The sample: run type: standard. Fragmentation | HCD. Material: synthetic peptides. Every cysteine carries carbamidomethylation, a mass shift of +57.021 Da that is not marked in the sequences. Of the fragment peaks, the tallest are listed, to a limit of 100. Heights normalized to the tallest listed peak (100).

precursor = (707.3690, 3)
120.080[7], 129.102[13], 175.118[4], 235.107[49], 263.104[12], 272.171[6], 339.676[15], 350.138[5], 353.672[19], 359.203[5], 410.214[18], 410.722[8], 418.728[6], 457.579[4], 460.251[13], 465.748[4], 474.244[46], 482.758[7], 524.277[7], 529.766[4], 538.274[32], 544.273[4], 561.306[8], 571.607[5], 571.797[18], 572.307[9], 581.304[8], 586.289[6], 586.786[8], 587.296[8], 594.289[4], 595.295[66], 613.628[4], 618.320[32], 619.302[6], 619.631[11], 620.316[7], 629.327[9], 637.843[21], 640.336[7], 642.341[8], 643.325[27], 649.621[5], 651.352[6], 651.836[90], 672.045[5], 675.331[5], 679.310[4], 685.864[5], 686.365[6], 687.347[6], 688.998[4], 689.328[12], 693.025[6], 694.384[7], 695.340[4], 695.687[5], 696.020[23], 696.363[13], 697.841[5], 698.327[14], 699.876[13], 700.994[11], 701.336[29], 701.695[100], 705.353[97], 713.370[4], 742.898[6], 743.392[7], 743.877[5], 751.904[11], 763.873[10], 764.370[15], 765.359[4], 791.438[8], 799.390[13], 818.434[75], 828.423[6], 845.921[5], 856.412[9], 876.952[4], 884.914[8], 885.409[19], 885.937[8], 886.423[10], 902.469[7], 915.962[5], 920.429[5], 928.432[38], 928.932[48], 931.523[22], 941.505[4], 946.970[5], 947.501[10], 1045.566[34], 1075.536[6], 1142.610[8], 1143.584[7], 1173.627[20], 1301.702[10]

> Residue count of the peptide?
It has 19 residues.

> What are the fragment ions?
175.118 (y1), 272.171 (y2), 353.672 (b6^2+), 359.203 (y3), 410.214 (b7^2+), 460.251 (y4), 474.244 (b8^2+), 529.766 (b9-NH3^2+), 538.274 (b9^2+), 544.273 (y5-NH3), 561.306 (y5), 586.289 (b10-H2O^2+), 586.786 (b10-NH3^2+), 595.295 (b10^2+), 618.320 (y6), 642.341 (y12-H2O^2+), 643.325 (b11-NH3^2+), 651.352 (y12^2+), 651.836 (b11^2+), 687.347 (y7-H2O), 699.876 (b12-NH3^2+), 701.695 (parent-NH3^3+), 705.353 (y7), 742.898 (b13-H2O^2+), 743.392 (b13-NH3^2+), 751.904 (b13^2+), 818.434 (y8), 876.952 (y16^2+), 915.962 (b17-H2O^2+), 931.523 (y9), 1045.566 (y10), 1075.536 (b9), 1173.627 (y11)

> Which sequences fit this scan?
NPRNSHLQQNLLSGTTSPR
Estimated confidence: 99%
Not ruled out: n/a

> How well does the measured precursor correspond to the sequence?
Theory gives m/z 707.3700; the error is then -1.5 ppm.

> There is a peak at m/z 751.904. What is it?
Ion b13^2+ is the peak at m/z 751.904: the first 13 residues (NPRNSHLQQNLLS), charge 2+.

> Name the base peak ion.
The peak at m/z 701.695 comes from parent-NH3^3+, that is, the whole peptide after loss of ammonia.